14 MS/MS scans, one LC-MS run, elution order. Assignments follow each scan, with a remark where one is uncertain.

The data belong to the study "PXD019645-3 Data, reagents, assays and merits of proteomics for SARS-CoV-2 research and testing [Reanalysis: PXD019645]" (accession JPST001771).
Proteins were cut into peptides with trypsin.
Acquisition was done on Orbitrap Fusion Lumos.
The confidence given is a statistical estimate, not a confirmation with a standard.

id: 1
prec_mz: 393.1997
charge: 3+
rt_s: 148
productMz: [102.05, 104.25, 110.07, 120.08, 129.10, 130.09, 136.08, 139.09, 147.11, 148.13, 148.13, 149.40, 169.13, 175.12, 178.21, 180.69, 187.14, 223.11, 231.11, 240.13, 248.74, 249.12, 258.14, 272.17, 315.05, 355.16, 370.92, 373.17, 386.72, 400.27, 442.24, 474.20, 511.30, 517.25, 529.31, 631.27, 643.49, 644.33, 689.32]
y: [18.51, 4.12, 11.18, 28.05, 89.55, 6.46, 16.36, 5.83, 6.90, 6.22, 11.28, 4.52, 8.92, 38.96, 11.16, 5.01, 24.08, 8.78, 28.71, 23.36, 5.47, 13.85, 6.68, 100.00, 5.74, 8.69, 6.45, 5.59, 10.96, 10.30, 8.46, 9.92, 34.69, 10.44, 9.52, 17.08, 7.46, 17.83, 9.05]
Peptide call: EFEKDEKPR, strong, 95%
Chemical formula: C51H80N14O18
Matched intensity: 54%
Cleavages seen: 6 of 8
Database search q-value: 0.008
Ions assigned:
a1	102.05
imm(F)	120.08
y1	175.12
internal-EK-H2O	240.13
a2	249.12
internal-EK	258.14
y2	272.17
internal-EKD-H2O	355.16
internal-EKD	373.17
y6^2+	386.72
y3	400.27
y7-H2O^2+	442.24
y4-H2O	511.30
y4	529.31
b5-H2O	631.27
y5	644.33

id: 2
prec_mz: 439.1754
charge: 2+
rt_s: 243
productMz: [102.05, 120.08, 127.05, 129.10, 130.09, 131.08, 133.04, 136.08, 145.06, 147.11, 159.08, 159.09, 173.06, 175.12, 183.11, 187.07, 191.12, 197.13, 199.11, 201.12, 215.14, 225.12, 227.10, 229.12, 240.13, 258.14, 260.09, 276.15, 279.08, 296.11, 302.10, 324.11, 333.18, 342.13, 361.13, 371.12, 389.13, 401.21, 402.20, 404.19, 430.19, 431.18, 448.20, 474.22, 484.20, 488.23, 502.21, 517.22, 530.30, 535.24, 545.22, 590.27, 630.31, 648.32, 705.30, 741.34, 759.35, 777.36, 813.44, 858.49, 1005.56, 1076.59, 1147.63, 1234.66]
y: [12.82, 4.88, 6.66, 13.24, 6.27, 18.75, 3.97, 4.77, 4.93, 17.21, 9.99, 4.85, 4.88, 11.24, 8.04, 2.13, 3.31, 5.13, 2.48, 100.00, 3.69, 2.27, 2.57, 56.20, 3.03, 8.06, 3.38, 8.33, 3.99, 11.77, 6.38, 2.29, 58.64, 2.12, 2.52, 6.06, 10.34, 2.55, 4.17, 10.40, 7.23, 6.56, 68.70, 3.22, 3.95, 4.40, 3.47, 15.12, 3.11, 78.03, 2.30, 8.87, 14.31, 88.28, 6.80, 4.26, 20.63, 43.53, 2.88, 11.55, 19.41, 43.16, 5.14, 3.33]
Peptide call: GDDWNDR, weak, 40%
Ions assigned:
a2	145.06
imm(W)	159.09
b2	173.06
y1	175.12
a3	260.09
y3	404.19
y4	590.27
y5	705.30

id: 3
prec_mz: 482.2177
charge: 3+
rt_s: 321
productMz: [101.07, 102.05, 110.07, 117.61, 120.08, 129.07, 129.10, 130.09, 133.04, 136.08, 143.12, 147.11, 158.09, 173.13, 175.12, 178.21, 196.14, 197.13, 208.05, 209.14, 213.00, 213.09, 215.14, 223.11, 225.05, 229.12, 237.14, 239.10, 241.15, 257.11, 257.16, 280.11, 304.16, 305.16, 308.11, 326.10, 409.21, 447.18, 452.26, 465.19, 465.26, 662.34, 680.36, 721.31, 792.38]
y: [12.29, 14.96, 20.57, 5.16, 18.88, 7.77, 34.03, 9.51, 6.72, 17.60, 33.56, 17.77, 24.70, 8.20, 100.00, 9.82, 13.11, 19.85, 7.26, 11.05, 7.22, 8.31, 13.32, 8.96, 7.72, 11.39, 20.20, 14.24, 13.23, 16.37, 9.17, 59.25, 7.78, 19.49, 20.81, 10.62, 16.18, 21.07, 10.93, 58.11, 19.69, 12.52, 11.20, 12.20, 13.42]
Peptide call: no reliable match

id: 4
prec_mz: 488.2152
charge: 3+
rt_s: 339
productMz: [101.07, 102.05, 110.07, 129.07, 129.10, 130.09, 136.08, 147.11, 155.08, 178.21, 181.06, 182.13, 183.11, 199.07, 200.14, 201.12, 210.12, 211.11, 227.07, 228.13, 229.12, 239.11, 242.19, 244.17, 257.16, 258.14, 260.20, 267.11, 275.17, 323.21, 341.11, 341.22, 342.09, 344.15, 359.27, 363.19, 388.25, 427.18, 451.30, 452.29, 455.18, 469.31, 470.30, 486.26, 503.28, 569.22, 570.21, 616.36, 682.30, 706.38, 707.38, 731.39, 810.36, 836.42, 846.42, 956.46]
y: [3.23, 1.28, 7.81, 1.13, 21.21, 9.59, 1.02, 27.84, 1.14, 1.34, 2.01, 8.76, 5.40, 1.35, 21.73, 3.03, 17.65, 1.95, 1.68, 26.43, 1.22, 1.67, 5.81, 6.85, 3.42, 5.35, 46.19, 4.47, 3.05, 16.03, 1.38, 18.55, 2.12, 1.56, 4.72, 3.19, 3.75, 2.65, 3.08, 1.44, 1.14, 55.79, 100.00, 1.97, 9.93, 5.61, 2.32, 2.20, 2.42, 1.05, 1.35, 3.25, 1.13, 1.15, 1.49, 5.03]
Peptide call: no peptide assigned

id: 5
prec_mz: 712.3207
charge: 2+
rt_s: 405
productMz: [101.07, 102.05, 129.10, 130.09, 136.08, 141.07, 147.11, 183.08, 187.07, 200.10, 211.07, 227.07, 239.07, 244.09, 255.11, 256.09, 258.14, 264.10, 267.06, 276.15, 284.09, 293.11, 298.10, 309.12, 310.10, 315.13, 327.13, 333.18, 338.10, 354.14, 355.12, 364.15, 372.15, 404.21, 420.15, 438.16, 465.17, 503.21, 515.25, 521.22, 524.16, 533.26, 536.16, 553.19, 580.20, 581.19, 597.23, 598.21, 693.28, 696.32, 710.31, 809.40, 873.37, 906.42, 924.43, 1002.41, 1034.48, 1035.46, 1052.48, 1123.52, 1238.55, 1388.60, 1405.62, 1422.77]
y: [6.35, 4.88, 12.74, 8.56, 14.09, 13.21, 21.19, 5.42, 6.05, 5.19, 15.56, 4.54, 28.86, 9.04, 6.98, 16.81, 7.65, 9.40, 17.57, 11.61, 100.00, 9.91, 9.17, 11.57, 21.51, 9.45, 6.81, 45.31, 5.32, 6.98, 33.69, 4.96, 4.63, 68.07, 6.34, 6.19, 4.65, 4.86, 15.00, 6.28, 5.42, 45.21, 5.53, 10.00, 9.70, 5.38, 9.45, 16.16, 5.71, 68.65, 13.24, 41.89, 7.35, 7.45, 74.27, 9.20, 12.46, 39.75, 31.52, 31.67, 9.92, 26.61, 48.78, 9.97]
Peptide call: no reliable match

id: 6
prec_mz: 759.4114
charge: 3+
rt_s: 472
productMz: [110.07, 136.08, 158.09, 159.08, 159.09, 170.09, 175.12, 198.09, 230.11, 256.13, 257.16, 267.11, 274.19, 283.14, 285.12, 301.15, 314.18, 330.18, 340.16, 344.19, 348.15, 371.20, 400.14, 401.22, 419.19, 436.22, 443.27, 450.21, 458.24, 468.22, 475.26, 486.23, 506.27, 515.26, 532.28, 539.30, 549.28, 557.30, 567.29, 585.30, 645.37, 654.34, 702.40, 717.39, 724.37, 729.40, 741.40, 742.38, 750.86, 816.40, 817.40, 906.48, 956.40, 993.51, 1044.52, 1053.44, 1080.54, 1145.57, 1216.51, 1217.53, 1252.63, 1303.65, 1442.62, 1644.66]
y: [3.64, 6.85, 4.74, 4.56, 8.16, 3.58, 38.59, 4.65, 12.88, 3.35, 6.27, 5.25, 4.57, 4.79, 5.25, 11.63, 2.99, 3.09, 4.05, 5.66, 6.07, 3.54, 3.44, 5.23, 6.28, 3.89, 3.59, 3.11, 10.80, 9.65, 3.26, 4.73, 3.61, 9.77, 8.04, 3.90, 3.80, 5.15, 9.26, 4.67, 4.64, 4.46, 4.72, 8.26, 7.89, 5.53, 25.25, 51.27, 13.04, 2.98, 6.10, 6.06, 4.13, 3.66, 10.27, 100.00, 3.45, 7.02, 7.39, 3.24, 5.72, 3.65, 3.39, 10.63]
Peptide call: not identified

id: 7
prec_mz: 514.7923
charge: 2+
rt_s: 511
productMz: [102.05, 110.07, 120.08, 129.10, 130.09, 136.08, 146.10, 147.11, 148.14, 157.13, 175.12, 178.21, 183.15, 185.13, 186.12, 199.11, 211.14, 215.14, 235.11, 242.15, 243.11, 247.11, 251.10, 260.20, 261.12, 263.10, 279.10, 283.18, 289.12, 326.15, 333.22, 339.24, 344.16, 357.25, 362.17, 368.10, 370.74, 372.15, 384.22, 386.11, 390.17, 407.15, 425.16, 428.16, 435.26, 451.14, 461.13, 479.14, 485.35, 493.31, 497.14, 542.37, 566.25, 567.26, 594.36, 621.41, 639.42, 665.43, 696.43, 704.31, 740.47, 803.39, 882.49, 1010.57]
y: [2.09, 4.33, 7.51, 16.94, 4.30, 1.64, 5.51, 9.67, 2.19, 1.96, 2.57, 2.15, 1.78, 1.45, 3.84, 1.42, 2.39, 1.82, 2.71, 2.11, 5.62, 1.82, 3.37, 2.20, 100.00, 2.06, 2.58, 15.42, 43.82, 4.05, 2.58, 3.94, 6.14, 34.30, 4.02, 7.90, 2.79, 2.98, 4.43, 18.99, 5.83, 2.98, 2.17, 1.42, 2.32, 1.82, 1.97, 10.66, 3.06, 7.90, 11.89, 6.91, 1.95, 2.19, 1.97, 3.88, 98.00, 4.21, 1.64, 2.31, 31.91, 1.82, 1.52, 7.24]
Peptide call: unassigned

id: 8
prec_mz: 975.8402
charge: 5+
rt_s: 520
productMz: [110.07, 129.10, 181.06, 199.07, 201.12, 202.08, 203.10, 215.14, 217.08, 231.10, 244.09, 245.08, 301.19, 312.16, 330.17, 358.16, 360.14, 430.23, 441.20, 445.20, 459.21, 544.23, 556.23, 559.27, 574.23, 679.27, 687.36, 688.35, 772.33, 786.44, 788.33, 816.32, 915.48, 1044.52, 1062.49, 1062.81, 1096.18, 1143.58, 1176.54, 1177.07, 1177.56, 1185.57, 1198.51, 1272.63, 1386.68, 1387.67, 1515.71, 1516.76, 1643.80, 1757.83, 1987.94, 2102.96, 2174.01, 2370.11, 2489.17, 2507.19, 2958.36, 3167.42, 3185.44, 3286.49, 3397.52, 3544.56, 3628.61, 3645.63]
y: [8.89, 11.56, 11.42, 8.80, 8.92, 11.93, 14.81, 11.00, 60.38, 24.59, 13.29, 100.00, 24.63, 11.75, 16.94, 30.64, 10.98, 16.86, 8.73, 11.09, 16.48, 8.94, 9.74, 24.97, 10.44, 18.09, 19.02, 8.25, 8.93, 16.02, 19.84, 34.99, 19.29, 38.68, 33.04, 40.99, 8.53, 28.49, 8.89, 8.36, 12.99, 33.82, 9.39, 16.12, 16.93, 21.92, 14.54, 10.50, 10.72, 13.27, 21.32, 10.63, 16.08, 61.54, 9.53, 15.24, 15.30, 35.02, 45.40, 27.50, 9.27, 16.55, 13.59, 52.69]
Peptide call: unassigned

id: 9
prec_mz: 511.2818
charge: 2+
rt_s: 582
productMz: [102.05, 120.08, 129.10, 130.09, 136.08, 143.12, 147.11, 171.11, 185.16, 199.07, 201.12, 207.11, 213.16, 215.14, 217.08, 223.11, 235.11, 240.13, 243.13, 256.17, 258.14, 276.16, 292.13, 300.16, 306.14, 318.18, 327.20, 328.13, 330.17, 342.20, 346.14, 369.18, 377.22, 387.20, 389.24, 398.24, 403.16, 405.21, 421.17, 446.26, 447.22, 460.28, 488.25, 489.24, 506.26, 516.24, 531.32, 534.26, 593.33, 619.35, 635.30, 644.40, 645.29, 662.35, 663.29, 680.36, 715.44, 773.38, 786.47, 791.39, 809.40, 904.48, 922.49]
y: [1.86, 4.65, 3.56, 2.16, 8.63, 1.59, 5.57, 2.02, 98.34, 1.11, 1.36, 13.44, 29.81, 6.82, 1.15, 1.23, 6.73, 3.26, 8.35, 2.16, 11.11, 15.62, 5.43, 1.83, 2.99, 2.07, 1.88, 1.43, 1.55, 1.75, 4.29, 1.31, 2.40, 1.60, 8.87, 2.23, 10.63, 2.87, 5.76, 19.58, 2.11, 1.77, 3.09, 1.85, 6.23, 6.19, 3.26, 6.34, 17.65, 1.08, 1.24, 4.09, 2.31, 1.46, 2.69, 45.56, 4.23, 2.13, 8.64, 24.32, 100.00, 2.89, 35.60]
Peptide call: LVEVFSAEK, weak, 40%
Ions assigned:
imm(E)	102.05
imm(F)	120.08
y1-H2O	129.10
y1-NH3	130.09
y1	147.11
a2	185.16
internal-FS-CO	207.11
b2	213.16
internal-FS	235.11
y2-H2O	258.14
y2	276.16
internal-FSA	306.14
y3-NH3	330.17
b3	342.20
internal-VFSA	405.21
y6-H2O	662.35
y6	680.36
y7-H2O	791.39
y7	809.40

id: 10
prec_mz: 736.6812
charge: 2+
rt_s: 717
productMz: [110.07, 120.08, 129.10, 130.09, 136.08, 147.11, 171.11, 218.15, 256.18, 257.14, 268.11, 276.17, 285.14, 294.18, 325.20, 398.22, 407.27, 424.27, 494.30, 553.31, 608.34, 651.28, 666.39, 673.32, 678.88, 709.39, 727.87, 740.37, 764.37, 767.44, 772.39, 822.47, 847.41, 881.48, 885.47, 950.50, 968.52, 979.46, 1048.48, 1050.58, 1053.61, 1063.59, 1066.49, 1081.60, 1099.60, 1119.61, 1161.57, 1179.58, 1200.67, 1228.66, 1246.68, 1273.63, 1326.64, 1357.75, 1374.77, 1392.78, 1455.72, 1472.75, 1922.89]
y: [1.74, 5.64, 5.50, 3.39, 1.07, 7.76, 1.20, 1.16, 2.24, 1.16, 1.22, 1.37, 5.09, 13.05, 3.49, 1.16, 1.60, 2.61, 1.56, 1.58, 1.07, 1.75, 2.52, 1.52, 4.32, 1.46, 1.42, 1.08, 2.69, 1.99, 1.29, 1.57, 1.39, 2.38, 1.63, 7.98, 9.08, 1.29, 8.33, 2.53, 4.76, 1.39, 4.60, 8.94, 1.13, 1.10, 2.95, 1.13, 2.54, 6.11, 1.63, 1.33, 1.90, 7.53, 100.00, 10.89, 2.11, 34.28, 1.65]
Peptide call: no reliable match

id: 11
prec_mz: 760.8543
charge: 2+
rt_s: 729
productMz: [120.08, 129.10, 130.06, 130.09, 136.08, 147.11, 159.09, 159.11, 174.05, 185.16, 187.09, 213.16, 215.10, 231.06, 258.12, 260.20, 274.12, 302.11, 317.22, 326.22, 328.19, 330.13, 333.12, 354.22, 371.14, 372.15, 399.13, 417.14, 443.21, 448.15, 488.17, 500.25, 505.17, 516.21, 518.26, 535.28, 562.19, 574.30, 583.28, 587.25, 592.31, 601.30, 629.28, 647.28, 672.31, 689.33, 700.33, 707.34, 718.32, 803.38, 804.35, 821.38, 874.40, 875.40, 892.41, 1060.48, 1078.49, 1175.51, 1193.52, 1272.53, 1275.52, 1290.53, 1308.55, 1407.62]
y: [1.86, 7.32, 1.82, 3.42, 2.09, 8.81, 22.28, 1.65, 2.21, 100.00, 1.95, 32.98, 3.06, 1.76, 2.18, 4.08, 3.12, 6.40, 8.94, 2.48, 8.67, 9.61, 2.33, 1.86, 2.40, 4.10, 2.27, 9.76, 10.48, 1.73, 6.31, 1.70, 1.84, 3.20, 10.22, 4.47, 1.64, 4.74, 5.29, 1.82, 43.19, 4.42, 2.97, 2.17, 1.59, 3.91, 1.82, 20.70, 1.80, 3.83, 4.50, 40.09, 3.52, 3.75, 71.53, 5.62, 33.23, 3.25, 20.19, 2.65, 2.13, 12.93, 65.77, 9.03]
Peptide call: no peptide assigned

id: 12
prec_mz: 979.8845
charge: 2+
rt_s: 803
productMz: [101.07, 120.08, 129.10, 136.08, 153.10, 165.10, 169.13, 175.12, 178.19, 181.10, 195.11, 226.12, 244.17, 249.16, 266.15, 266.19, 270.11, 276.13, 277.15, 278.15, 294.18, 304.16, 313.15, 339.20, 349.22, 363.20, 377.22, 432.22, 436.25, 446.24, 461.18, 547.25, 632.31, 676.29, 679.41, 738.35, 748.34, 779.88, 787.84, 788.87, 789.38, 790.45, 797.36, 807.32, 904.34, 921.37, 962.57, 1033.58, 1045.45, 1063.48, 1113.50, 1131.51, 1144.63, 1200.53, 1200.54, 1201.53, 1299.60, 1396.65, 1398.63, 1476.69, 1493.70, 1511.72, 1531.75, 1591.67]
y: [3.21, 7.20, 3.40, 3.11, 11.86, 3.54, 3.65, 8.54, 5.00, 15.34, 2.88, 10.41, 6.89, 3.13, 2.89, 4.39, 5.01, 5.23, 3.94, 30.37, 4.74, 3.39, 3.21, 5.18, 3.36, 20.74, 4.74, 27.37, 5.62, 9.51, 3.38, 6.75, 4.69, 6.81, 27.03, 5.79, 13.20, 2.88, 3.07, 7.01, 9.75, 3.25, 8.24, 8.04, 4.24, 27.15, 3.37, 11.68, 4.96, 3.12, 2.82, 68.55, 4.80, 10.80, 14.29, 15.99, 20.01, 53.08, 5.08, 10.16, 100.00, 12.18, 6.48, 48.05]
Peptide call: unknown

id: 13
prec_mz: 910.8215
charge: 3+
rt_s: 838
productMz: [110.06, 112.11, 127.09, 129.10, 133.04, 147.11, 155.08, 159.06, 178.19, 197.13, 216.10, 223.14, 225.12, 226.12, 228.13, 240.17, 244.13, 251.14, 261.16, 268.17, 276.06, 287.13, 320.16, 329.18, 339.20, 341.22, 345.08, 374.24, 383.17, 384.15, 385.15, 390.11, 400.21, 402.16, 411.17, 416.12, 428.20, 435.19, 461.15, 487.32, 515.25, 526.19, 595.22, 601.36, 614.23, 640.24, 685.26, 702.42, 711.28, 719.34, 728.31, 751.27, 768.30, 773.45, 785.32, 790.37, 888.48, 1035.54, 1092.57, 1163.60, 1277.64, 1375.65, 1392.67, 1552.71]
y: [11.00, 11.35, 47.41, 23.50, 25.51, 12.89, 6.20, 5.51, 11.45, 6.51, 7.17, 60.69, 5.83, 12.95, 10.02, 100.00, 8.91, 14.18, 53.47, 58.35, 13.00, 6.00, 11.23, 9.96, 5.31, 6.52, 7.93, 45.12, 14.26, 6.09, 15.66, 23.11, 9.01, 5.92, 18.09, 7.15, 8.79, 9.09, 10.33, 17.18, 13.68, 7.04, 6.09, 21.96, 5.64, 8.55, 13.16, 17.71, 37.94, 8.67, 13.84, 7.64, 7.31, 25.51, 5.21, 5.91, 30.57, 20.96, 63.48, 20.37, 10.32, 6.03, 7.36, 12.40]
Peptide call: no confident match

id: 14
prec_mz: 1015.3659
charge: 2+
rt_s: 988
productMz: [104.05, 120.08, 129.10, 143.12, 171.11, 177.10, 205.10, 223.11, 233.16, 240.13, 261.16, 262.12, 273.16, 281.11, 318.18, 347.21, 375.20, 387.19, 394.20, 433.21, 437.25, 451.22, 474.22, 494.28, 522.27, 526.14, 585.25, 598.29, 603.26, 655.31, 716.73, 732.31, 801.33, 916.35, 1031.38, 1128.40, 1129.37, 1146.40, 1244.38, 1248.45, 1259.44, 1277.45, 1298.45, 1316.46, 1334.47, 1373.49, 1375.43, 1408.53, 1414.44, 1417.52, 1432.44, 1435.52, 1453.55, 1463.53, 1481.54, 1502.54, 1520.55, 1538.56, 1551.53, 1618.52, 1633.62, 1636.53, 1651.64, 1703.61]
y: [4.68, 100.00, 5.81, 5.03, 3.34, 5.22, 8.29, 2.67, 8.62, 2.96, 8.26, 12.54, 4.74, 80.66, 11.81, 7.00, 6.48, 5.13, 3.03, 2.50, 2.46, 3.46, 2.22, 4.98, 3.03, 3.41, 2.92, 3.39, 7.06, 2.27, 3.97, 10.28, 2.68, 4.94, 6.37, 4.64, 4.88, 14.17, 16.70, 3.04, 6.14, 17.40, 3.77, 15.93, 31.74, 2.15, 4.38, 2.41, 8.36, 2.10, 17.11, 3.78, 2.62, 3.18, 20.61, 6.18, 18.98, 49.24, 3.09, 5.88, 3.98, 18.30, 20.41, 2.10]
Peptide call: not identified